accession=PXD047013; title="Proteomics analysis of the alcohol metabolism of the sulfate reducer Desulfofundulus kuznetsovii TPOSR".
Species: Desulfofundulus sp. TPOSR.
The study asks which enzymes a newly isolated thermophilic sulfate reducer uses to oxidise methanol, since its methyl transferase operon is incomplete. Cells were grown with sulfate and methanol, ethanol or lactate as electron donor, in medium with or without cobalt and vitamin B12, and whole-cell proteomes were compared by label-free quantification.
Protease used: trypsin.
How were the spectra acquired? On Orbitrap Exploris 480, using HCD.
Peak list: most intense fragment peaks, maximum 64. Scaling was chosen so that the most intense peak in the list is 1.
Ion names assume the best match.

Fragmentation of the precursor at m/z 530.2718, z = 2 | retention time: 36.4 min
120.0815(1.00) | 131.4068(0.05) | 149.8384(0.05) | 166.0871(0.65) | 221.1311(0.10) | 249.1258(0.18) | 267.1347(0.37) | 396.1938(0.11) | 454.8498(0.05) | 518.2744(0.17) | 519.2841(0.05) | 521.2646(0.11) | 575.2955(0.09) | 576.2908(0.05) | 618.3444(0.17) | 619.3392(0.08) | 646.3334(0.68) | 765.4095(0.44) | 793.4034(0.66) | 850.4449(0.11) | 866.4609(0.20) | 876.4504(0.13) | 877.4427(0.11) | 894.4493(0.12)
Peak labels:
166.0871	y1 +F
267.1347	y2 +T
518.2744	b4
575.2955	b5 +G
646.3334	b6 +A
793.4034	b7 +F
894.4493	b8 +T
249.1258	y2-H2O
396.1938	y3-H2O
765.4095	a7
866.4609	a8
521.2646	precursor-H2O 2+
120.0815	imm. F
Proposed sequence: VRFDGAFTF
Assignment confidence: almost certain
Competing matches: none found
Mods: none
Molecular formula: C51H70N12O13
Intensity explained: 83%
Stretches of unproven order: V1-D4